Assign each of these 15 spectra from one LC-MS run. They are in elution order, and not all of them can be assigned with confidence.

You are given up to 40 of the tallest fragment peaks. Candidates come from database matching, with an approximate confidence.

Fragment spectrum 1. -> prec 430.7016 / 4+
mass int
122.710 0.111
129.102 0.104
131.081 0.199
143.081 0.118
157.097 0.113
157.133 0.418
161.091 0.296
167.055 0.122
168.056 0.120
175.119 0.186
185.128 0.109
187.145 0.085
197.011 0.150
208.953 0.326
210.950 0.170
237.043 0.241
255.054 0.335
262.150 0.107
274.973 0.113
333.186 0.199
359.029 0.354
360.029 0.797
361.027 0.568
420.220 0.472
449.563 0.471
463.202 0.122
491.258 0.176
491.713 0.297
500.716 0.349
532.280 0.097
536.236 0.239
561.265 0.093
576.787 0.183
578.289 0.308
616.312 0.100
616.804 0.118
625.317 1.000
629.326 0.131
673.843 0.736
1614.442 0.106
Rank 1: THRN[Deamidated]AGSMSGAASASASR [0.75]; alternatively something else [0.25]
Peak assignments: 175.12: y1+, 262.15: y2+, 333.19: y3+, 420.22: y4+, 463.20: b15+++, 491.26: y5+, 491.71: b10-H2O++, 500.72: b10++, 536.24: b11++, 561.27: y6-NH3+, 578.29: y6+

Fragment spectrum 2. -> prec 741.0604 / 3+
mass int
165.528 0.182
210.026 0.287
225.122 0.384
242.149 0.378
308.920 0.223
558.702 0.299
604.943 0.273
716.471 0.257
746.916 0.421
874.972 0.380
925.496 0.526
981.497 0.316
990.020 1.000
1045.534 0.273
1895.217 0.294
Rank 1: LQETGQAWHRPINKEAVSR selected as M+1 [0.60]; alternatively something else [0.40]
Peak assignments: 225.12: b2-NH3+, 242.15: b2+, 746.92: y12++, 874.97: y15++, 925.50: y16++, 981.50: y17-NH3++, 990.02: y17++, 1045.53: y18-NH3++

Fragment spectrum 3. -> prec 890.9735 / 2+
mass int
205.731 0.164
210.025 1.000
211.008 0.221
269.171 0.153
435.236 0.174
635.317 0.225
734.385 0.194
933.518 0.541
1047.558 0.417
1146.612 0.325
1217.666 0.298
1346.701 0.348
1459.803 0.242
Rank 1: PSHLEAVNPVLQGYTR [0.90]
Molecular formula: C79H125N23O24
Calculated mass: 1779.9268 Da
Share of listed intensity explained: 57%
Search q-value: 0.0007
Peak assignments: 435.24: b4+, 635.32: b6+, 734.39: b7+, 933.52: y8+, 1047.56: y9+, 1217.67: y11+, 1346.70: y12+, 1459.80: y13+

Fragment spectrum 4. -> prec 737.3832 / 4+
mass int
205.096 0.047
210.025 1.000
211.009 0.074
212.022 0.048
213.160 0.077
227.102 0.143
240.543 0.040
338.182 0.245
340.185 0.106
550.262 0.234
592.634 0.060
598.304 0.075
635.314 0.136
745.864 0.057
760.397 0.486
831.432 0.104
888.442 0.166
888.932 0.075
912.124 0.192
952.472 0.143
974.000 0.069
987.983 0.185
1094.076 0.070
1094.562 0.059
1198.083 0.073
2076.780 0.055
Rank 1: VIPELPEKYRPHQN[Deamidated]GIDQAPLPDYR [0.85]; alternatively something else [0.15]
Molecular formula: C133H204N36O40
Calculated mass: 2945.5036 Da
Share of listed intensity explained: 39%
Peak assignments: 213.16: b2+, 338.18: y2+, 340.19: internal-IPE, 550.26: y4+, 760.40: y6+, 831.43: y7+, 912.12: y23+++, 1094.08: b19++, 1198.08: y20++

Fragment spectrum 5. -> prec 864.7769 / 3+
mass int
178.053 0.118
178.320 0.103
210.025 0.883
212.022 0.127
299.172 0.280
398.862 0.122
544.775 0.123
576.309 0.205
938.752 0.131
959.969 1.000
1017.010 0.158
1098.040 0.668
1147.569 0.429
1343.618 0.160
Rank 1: NALVYIPITTNRGSC[Carbamidomethyl]GALN[Deamidated]SNTVR [0.40]; alternatively NALVYIPITTN[Deamidated]RGSC[Carbamidomethyl]GALNSNTVR [0.15]; alternatively something else [0.45]
Peak assignments under the best match: 299.17: b3+, 576.31: y5+, 959.97: y18++, 1098.04: y20++, 1147.57: y21++

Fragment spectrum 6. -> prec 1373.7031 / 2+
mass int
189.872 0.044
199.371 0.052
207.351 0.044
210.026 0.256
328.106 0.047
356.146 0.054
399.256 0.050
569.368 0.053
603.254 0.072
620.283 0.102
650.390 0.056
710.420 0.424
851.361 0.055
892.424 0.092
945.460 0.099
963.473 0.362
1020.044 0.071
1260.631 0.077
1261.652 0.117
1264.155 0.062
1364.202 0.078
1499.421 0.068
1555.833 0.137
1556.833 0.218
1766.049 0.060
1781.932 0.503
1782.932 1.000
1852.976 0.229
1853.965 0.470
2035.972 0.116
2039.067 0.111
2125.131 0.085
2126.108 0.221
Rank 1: AFMGNVSGKAPEPVVQYMQPPEVLR selected as M+2 [0.85]; alternatively something else [0.15]
Molecular formula: C123H194N32O35S2
Calculated mass: 2743.3826 Da
Share of listed intensity explained: 72%
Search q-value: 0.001
Peak assignments: 603.25: b6-NH3+, 620.28: b6+, 710.42: y6+, 892.42: b9+, 945.46: b10-H2O+, 963.47: b10+, 1260.63: y10+, 1364.20: prec-NH3++, 1555.83: y13+, 1556.83: y13+ isotope, 1781.93: y15+, 1782.93: y15+ isotope, 1852.98: y16+, 1853.97: y16+ isotope, 2125.13: y19+

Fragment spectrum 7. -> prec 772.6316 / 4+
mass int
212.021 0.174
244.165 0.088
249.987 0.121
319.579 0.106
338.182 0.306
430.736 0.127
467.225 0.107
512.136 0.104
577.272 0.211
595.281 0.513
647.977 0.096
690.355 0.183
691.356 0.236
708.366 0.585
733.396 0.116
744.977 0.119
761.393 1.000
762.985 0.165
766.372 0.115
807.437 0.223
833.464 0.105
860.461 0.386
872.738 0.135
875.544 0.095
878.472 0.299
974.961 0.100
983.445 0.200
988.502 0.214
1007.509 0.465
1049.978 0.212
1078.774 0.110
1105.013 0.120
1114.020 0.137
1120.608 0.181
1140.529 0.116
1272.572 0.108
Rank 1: ARYDALAVQTTEC[Carbamidomethyl]DDKQIEAVLQEYR selected as M+2 [0.90]; alternatively ARYDALAVQTTEC[Carbamidomethyl]DDKQ[Deamidated]IEAVLQEYR selected as M+1 [0.05]
Molecular formula: C131H209N37O47S
Calculated mass: 3084.4822 Da
Share of listed intensity explained: 68%
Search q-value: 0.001
Peak assignments under the best match: 338.18: y2+, 430.74: b8++, 467.23: y3+, 577.27: b5+, 595.28: y4+, 690.36: b6+, 691.36: b6+ isotope, 708.37: y5+, 733.40: a7+, 761.39: b7+, 807.44: y6+, 860.46: b8+, 878.47: y7+, 983.45: b17++, 1007.51: y8+, 1105.01: y18-NH3++, 1120.61: y9+

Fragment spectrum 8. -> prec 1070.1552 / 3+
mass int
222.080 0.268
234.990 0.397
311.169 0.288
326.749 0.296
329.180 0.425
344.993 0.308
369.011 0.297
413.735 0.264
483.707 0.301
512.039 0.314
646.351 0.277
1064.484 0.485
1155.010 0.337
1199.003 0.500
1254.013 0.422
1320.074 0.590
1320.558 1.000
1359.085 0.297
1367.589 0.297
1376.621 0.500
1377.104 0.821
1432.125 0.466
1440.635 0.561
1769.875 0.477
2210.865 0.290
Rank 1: NTLQLNESWWEPLEFGWEQHNKEQK, carrying a potassium ion in place of a proton (+37.956 Da) at an undetermined site [0.40]; alternatively something else [0.60]
Peak assignments: 311.17: b3-H2O+, 329.18: b3+, 646.35: y5+, 1064.48: prec-NH3+++, 1155.01: y17++, 1320.07: y20++, 1367.59: y21-H2O++, 1376.62: y21++, 1432.13: y22-NH3++, 1440.64: y22++, 1769.88: y14+

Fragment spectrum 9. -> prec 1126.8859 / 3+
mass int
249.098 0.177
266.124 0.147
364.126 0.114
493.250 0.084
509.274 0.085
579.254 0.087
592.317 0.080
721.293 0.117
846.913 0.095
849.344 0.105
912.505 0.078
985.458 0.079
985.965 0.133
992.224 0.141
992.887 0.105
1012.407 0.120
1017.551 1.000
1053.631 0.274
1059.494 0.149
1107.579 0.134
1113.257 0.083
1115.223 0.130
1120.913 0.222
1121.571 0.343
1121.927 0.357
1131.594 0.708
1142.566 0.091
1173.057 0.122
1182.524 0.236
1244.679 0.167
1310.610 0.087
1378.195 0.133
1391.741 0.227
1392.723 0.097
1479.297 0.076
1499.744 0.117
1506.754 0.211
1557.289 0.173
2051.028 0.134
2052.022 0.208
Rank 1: QHDSGVNQYGLKPVN[Deamidated]AYDFINPTNLVNFGR [0.45]; alternatively QHDSGVN[Deamidated]QYGLKPVNAYDFINPTNLVNFGR [0.30]; alternatively something else [0.25]
Peak assignments under the best match: 249.10: b2-NH3+, 266.12: b2+, 364.13: b3-NH3+, 493.25: y4+, 509.27: y9++, 592.32: y5+, 721.29: b7-NH3+, 846.91: b16-NH3++, 849.34: b8-NH3+, 985.46: b18-H2O++, 985.97: b18-NH3++, 1012.41: b9-NH3+, 1017.55: y9+, 1059.49: b19-NH3++, 1131.59: y10+, 1173.06: b21-NH3++, 1182.52: b11-NH3+, 1244.68: y11+, 1310.61: b12-NH3+, 1378.20: y24++, 1391.74: y12+, 1499.74: y27++, 1506.75: y13+, 1557.29: y28++, 2052.02: y18+

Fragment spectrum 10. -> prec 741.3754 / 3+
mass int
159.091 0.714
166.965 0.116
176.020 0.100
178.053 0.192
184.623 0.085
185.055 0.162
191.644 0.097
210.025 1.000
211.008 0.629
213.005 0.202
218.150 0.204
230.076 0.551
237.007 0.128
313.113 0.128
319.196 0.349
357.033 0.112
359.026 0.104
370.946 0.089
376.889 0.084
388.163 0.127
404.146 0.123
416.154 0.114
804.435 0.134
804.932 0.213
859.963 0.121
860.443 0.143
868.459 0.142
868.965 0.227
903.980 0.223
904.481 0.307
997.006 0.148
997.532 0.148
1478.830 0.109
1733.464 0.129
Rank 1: NN[Deamidated]WAQEYATVIDREIVTAK [0.20]; alternatively N[Deamidated]NWAQEYATVIDREIVTAK [0.20]; alternatively something else [0.60]
Peak assignments under the best match: 159.09: immonium W, 218.15: y2+, 230.08: b2+, 319.20: y3+, 388.16: a3+, 416.15: b3+, 804.44: y14++, 804.93: y14++ isotope, 868.46: y15++, 868.97: y15++ isotope, 903.98: y16++, 904.48: y16++ isotope, 997.01: y17++, 1478.83: y13+

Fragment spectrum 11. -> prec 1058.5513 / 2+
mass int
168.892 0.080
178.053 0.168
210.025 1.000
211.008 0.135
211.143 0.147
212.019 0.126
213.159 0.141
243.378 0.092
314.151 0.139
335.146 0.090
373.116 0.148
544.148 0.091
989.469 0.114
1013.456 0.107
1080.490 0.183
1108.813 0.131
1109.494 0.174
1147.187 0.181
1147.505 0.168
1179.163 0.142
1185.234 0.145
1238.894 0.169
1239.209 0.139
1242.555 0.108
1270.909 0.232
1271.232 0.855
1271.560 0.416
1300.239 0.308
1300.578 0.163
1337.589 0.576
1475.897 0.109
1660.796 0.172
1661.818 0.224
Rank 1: IVIEPLLPC[Carbamidomethyl]LLSESSEC[Carbamidomethyl]R selected as M+1 [0.75]; alternatively something else [0.25]
Peak assignments: 213.16: b2+, 335.15: y2+, 1080.49: y9+, 1337.59: y11+, 1660.80: y14+

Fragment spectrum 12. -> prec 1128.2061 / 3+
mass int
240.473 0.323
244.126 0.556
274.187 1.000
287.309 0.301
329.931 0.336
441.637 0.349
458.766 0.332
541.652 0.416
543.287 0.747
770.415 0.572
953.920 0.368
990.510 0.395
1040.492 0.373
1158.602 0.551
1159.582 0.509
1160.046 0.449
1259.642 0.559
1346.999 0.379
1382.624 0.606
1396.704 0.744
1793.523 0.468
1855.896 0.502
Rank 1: VYDKLSENDDTFVWLC[Carbamidomethyl]HTAMSVLNPGDVR selected as M+1 [0.70]; alternatively VYDKLSEN[Deamidated]DDTFVWLC[Carbamidomethyl]HTAMSVLNPGDVR [0.20]
Peak assignments under the best match: 274.19: y2+, 543.29: y5+, 770.42: y7+, 1040.49: y27+++, 1158.60: y11+, 1259.64: y12+, 1396.70: y13+, 1855.90: y16+

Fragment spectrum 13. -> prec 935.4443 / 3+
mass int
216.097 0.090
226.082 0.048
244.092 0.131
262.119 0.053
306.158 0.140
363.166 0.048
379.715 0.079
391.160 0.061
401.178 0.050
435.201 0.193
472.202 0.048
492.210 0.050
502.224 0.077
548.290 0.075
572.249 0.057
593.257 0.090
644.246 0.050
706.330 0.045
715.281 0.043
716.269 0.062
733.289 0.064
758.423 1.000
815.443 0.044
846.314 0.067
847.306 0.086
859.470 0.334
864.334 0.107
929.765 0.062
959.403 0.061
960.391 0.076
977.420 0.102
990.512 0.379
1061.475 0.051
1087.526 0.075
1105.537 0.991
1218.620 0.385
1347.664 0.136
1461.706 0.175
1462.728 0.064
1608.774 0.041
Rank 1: ASQNTC[Carbamidomethyl]AMLTTFN[Deamidated]EIDMTPLFQLR selected as M+1 [0.45]; alternatively ASQNTC[Carbamidomethyl]AMLTTFNEIDMTPLFQ[Deamidated]LR selected as M+1 [0.10]; alternatively something else [0.45]
Peak assignments under the best match: 401.18: b4+, 502.22: b5+, 644.25: b6-H2O+, 715.28: b7-H2O+, 716.27: b7-NH3+, 733.29: b7+, 847.31: b8-NH3+, 864.33: b8+, 959.40: b9-H2O+, 960.39: b9-NH3+, 977.42: b9+

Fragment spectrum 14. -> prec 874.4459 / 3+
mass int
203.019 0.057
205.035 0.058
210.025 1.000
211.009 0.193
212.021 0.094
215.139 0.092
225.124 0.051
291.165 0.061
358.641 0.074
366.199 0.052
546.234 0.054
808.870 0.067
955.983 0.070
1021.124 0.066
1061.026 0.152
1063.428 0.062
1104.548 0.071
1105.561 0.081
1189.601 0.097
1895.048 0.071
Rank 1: ELGLSPNYIWDRWGPIGFIDGSK selected as M+1 [0.60]; alternatively something else [0.40]
Peak assignments: 215.14: a2+, 225.12: b2-H2O+, 291.17: y3+, 1061.03: y18++, 1104.55: y19++, 1189.60: y21++

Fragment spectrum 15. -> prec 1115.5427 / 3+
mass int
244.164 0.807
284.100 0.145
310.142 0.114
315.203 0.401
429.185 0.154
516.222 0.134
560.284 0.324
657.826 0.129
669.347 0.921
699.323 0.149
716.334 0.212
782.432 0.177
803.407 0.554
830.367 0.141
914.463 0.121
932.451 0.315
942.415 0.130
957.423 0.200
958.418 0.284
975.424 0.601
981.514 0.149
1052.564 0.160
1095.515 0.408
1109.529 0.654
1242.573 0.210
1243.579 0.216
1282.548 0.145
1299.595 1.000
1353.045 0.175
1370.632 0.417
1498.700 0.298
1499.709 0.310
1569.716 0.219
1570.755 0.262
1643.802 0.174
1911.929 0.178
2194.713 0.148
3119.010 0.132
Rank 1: WNQSTVM[Oxidation]QPETLLDLAQAGFYEGSVNMAPK selected as M+3 [0.85]; alternatively something else [0.15]
Molecular formula: C147H225N37O48S2
Calculated mass: 3340.5744 Da
Share of listed intensity explained: 64%
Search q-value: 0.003
Peak assignments: 244.16: y2+, 284.10: b2-NH3+, 315.20: y3+, 429.19: b3+, 516.22: b4+, 560.28: y5+, 669.35: internal-PETLLD, 699.32: b6-NH3+, 716.33: b6+, 803.41: y8+, 932.45: y9+, 1095.52: y10+, 1242.57: y11+, 1243.58: y11+ isotope, 1299.60: y12+, 1370.63: y13+, 1498.70: y14+, 1499.71: y14+ isotope, 1569.72: y15+

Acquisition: Species in the dataset: Leishmania tarentolae and Trypanosoma cruzi cruzi. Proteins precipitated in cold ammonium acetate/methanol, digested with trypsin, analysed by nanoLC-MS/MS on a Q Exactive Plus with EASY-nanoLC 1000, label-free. Peptides were generated by digestion with trypsin.